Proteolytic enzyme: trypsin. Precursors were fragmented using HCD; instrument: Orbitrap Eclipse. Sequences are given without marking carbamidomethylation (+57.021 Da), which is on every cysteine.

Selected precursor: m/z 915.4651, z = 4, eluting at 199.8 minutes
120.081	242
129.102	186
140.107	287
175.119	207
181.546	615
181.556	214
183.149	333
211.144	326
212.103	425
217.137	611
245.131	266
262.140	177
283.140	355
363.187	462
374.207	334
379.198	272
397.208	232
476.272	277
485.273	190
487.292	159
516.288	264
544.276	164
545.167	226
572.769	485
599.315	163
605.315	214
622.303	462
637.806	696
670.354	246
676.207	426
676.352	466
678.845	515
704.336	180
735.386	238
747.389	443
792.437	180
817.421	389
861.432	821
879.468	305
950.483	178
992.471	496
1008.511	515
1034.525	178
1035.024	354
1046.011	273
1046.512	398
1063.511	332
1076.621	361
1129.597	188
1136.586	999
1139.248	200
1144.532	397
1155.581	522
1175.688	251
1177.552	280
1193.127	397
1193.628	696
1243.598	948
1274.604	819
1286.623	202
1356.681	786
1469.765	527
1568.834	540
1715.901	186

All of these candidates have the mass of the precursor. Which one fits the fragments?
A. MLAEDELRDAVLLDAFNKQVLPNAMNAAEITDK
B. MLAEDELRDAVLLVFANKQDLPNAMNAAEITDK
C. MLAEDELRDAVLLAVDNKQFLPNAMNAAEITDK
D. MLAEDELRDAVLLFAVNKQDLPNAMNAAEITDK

Answer: B

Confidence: 99%
Fragment matches: 1136.59 b20 2+; 1243.60 b11; 861.43 y8; 1274.60 y12; 1356.68 b12; 637.81 y12 2+; 1193.63 b21 2+ M+1; 217.14 a2; 1568.83 b14; 1469.77 b13; 678.85 b12 2+; 992.47 y9; 572.77 b10 2+; 676.35 y6; 363.19 y3; 622.30 b11 2+; 747.39 y7; 212.10 internal-PN; 1046.51 y19 2+ M+1; 1144.53 b10; 1193.13 b21 2+; 283.14 internal-PNA; 183.15 internal-LP-CO; 1063.51 y10; 211.14 internal-LP; 1177.55 y11; 476.27 y4; 1046.01 y19 2+; 245.13 b2; 120.08 immonium F; 735.39 b13 2+; 605.32 y5; 485.27 internal-KQDL; 1715.90 b15; 129.10 y1-H2O; 262.14 y2